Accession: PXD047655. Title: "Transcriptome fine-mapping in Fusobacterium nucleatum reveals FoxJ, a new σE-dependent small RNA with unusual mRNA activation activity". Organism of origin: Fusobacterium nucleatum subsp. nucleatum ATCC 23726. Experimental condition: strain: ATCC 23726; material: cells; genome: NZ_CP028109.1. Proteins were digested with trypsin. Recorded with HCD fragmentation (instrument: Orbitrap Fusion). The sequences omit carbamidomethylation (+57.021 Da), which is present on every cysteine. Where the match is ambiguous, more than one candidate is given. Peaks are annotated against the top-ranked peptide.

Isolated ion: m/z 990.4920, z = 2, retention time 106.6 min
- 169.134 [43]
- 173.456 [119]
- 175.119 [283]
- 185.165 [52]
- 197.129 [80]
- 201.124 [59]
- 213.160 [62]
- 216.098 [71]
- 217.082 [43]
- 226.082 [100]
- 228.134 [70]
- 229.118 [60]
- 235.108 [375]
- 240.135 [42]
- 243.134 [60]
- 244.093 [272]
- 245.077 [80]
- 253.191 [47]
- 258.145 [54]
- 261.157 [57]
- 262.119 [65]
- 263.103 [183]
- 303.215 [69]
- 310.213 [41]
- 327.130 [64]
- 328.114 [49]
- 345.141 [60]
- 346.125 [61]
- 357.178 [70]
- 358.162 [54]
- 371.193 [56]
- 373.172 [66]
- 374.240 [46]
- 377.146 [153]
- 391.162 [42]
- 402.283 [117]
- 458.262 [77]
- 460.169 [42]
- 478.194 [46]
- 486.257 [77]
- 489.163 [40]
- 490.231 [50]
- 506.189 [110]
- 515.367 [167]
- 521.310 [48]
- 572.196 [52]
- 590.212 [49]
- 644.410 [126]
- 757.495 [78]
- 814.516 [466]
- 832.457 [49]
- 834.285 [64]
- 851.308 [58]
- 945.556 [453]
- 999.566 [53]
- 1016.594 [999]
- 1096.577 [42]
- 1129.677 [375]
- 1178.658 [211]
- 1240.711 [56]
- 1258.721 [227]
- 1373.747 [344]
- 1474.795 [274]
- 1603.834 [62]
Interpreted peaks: 1016.594 = y9; 814.516 = y7; 945.556 = y8; 235.108 = a2; 1129.677 = y10; 1373.747 = y12; 175.119 = y1; 1474.795 = y13; 244.093 = int(NE); 1258.721 = y11; 263.103 = b2; 515.367 = y4; 377.146 = b3; 644.410 = y5; 402.283 = y3; 506.189 = b4; 226.082 = int(NE-H2O); 245.077 = int(DE); 757.495 = y6; 216.098 = int(NE-CO); 303.215 = y2; 262.119 = int(FN); 834.285 = b7-NH3; 327.130 = int(NET-H2O); 213.160 = int(IV); 1603.834 = y14; 346.125 = int(ETD); 345.141 = int(NET); 243.134 = int(EI); 851.308 = b7; 1240.711 = y11-H2O; 358.162 = int(DEI); 999.566 = y9-NH3; 185.165 = int(IV-CO); 590.212 = b5-NH3; 328.114 = int(ETD-H2O); 478.194 = a4; 217.082 = int(TD); 460.169 = int(NETD); 391.162 = int(FNE); 489.163 = b4-NH3
Candidates, best first: {"DFNETDEIAMGIEIVKR": "99%"}
Modified residues: none | Chemical formula: C85H138N22O30S | Calculated monoisotopic mass: 1978.9670 Da | Matched intensity: 81% | Bonds covered: 15 of 16 | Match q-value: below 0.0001 | Protein: Chaperonin GroEL (groEL, Q8R5X7) | Location: 426-442 | Protein's organism: Fusobacterium nucleatum | Observed mass: 1978.969 Da